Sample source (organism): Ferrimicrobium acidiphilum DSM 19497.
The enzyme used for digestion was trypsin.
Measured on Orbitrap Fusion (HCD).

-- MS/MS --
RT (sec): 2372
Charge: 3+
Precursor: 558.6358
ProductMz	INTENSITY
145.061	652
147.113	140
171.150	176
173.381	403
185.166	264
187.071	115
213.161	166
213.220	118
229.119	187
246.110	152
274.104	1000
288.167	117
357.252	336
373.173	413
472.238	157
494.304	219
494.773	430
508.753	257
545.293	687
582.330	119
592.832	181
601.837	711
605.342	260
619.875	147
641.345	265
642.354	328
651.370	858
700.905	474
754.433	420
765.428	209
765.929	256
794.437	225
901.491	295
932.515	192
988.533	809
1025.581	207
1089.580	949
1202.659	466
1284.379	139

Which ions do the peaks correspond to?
{"y1": 147.113, "y3": 357.252, "y4": 494.304, "y5": 641.345, "y6": 754.433, "y7": 901.491, "y8": 988.533, "y8^2+": 494.773, "y9": 1089.580, "y9^2+": 545.293, "y10": 1202.659, "y10^2+": 601.837, "y11^2+": 651.370, "y12^2+": 700.905, "y13^2+": 765.428, "b2": 145.061, "b3": 274.104, "b4": 373.173, "b5": 472.238, "y9-CH4SO": 1025.581, "y10-H2O^2+": 592.832, "y11-H2O^2+": 642.354, "a3": 246.110, "int. VL-CO": 185.166, "int. GE": 187.071, "int. VL": 213.161, "int. EV": 229.119, "y13^2+ isotope": 765.929}

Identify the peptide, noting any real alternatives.
SGEVVLTSFLM[Oxidation]HPLK (prob. 99%)

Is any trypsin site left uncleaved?
Missed sites: 0.

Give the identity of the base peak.
m/z 274.104 represents b3, namely the first 3 residues (SGE), charge 1+.

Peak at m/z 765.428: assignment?
That's y13^2+ at m/z 765.428, in other words the last 13 residues (EVVLTSFLMHPLK), charge 2+.